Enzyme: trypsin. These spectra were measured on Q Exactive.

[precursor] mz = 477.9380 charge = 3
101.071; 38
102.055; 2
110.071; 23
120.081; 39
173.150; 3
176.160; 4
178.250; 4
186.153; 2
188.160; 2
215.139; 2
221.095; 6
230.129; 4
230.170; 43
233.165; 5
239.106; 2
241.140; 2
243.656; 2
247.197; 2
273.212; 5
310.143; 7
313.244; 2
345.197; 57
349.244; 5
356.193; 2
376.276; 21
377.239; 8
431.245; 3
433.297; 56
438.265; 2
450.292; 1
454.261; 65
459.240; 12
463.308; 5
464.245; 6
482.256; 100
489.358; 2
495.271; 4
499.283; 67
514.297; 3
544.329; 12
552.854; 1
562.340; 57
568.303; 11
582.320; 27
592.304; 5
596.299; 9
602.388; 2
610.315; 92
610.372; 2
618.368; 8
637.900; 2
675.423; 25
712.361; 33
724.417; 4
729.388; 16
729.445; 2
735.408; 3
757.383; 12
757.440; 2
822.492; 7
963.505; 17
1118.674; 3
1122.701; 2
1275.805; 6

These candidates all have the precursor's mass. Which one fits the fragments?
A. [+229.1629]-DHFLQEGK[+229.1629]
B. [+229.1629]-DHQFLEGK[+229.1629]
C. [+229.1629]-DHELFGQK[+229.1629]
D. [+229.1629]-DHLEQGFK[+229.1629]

[+229.1629]-DHQFLEGK[+229.1629], option B. Matched b and y ions: 5 for A, 9 for B, 3 for C and 3 for D.

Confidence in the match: 99%
Marked peaks:
482.26  b2+
610.32  b3+
454.26  a2+
345.20  b1+
562.34  y3+
433.30  y2+
230.17  whole tag
120.08  immonium F
101.07  immonium Q
582.32  a3+
675.42  y4+
110.07  immonium H
376.28  y1+
729.39  a4+
544.33  y3-H2O+
757.38  b4+
822.49  y5+
464.25  b2-H2O+
592.30  b3-H2O+
102.06  immonium E